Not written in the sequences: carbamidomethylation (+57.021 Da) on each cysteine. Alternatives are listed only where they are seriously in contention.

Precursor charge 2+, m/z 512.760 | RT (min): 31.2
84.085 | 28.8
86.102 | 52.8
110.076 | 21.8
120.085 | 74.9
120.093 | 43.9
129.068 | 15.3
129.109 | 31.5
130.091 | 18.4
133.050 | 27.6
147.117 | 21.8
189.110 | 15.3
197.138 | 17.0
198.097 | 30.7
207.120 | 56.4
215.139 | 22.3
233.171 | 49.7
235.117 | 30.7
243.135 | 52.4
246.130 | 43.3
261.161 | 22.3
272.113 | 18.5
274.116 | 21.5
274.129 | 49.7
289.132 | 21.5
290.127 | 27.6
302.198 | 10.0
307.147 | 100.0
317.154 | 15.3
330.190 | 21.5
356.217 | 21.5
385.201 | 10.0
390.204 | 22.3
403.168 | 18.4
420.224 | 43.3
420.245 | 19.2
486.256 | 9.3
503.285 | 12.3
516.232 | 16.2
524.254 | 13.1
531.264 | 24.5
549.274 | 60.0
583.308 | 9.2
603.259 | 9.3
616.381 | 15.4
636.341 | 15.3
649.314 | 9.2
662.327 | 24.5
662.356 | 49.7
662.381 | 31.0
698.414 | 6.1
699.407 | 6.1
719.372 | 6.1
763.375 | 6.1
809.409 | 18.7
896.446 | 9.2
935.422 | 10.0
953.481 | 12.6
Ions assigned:
| m/z | ion |
|---|---|
| 129.068 | b2 |
| 130.091 | y1-NH3 |
| 147.117 | y1 |
| 289.132 | y2-H2O |
| 290.127 | y2-NH3 |
| 307.147 | y2 |
| 356.217 | internal-LEL |
| 390.204 | internal-FLE |
| 403.168 | internal-ELC |
| 420.224 | y3 |
| 503.285 | internal-FLEL |
| 531.264 | y4-H2O |
| 549.274 | y4 |
| 662.356 | y5 |
| 809.409 | y6 |
| 896.446 | y7 |
| 953.481 | y8 |
Best hit: AGSFLELCK, secure, 99%
Mods: only the fixed ones | Calculated mass: 1023.5059 Da | Cleavages seen: 8 of 8 | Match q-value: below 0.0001 | From protein: Uroporphyrinogen decarboxylase (hemE, O25325) | Measured neutral mass: 1023.505 Da

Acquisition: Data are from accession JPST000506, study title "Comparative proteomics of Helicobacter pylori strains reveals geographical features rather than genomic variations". Experimental condition: organism: Helicobacter pylori. The digest was prepared with trypsin.